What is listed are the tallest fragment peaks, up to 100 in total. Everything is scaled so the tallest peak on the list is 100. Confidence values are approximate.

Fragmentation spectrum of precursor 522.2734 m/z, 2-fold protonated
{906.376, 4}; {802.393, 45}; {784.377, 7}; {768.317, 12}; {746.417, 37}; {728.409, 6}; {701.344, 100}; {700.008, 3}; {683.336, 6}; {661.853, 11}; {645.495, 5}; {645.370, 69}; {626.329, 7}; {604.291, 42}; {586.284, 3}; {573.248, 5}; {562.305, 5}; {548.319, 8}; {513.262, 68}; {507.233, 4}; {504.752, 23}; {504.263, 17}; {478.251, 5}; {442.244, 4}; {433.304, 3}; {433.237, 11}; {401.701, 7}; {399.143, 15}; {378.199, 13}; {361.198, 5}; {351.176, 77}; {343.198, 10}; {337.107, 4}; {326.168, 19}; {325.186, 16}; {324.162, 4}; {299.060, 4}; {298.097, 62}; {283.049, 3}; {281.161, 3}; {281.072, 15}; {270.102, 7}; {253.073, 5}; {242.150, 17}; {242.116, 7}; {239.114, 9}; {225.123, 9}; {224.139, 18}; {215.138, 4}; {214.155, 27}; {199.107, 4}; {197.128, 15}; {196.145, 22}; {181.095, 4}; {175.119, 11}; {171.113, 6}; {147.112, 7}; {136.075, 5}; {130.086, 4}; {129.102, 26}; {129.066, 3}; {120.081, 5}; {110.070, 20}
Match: QLTPPEGSSK (0.90)
Theoretical neutral mass: 1042.5295 Da
Precursor error: +2.6 ppm
Cleavages seen: 6 of 9
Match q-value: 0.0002
Order not fixed by the main ion series: Q1-L2, G7-S9
Peaks accounted for:
129.102: y1-18
130.086: y1-17
147.112: y1
171.113: int(TP-28)
197.128: int(LT-18)
199.107: int(TP)
214.155: a2
215.138: int(LT)
224.139: b2-18
225.123: b2-17
242.150: b2
325.186: b3-18
326.168: b3-17
343.198: b3
351.176: y7(2+)
378.199: y4
401.701: y8(2+)
507.233: y5
513.262: p-18(2+)
586.284: y6-18
604.291: y6
683.336: y7-18
701.344: y7
784.377: y8-18
802.393: y8

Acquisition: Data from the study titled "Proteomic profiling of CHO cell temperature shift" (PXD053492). The sample material stems from Cricetulus griseus. Sample details: strain: CHO-K1 (monoclonal antibody producing); material: cells; medium: SFM-II; treatment: 37 °C (no shift). The proteins underwent trypsin digestion. How were the spectra acquired? On Orbitrap Eclipse, using HCD.